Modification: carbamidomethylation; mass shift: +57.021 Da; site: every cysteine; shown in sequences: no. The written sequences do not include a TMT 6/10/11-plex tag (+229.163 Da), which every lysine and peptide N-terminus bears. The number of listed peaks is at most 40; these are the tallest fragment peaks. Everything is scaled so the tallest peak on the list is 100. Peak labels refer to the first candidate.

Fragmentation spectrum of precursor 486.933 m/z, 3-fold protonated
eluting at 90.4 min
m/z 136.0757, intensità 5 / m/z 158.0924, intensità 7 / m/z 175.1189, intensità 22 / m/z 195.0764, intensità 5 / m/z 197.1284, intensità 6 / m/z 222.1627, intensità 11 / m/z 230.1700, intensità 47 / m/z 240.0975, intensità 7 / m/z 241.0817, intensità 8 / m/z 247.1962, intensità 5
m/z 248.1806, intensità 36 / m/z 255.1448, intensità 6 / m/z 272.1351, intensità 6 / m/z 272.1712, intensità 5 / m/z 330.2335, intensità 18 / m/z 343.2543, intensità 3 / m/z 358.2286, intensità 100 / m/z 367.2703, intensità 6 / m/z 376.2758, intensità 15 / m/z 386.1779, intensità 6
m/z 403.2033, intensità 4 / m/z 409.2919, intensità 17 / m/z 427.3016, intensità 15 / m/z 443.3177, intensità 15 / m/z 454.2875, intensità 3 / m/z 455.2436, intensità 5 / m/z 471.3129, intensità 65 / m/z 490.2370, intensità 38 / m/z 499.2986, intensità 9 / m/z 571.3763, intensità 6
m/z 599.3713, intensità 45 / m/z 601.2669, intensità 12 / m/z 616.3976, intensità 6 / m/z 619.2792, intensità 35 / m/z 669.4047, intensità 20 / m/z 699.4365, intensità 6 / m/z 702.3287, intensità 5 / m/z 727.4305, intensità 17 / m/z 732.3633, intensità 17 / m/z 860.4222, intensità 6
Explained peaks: 175.1189 y1 +R; 403.2033 y3 +NN; 490.2370 y4 +S; 619.2792 y5 +E; 732.3633 y6 +L; 860.4222 y7 +Q; 358.2286 b1 +Q; 471.3129 b2 +I; 599.3713 b3 +Q; 727.4305 b4 +Q; 158.0924 y1-17; 272.1351 y2-17; 386.1779 y3-17; 601.2669 y5-18; 454.2875 b2-17; 330.2335 a1; 443.3177 a2; 571.3763 a3; 699.4365 a4; 230.1700 intact tag
Candidate: QIQQLESNNR
Confidence: 99%
Mods: only the fixed ones | Elemental formula: C57[13C]4H104N19[15N]O21 | Theoretical neutral mass: 1457.7789 Da | Matched intensity: 71% | Protein: Rho-associated protein kinase 2 (ROCK2, O75116) | Position in protein: 591-600

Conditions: In terms of species, the sample is from Homo sapiens. Digestion was done with trypsin. The fragmentation method was HCD, and the measurements were made on Q Exactive.